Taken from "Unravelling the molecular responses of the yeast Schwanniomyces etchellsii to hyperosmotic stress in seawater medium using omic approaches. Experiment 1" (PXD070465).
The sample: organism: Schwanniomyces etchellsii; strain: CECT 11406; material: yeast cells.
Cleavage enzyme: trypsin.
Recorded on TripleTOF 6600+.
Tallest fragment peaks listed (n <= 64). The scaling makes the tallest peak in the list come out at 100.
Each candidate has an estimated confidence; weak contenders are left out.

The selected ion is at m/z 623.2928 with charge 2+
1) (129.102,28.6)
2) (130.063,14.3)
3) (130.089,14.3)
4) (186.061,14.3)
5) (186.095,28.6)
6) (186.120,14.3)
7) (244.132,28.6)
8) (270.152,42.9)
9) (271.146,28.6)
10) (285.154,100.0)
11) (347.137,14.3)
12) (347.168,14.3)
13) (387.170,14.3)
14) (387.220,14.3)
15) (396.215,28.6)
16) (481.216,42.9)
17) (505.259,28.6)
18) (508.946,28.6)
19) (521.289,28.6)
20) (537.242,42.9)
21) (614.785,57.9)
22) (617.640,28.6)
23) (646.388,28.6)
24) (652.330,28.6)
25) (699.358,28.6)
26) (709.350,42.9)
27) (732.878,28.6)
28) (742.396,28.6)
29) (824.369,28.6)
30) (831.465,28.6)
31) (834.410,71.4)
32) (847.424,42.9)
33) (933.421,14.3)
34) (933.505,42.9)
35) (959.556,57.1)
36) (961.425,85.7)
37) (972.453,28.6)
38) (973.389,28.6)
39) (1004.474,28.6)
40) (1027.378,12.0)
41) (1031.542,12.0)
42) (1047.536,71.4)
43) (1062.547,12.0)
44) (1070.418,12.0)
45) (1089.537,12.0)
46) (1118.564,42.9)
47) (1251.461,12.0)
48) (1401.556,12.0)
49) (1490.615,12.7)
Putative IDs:
  NAVHDGMAQFR	very strong
Chemical formula: C52H80N18O16S
Calculated mass: 1244.5720 Da
Precursor mass error: -0.8 ppm
Explained intensity: 31%
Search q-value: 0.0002
Measured neutral mass: 1244.571 Da
Order taken from the database: N1-V3, A8-R11
Assigned peaks: 521.289 y4, 652.330 y5 +M, 709.350 y6 +G, 824.369 y7 +D, 961.425 y8 +H, 481.216 y8++, 285.154 b3 +NAV, 537.242 b5 +HD, 614.785 precursor-NH3++, 347.168 internal-AQF